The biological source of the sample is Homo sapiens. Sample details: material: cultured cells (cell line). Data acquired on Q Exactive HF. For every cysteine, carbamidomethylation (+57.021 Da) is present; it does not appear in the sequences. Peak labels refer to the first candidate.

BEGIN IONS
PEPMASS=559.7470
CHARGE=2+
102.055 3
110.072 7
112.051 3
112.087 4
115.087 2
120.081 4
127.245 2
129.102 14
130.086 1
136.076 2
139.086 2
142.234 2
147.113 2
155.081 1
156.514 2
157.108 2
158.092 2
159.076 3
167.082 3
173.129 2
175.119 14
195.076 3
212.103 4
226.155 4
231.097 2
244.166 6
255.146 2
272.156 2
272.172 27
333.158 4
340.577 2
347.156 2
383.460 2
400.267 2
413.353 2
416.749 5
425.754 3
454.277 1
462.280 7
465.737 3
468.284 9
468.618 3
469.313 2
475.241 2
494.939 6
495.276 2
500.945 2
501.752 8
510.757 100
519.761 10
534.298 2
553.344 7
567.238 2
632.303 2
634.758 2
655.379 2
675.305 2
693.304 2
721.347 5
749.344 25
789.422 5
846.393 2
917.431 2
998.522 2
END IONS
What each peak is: no ion series assigned
Call: no peptide assigned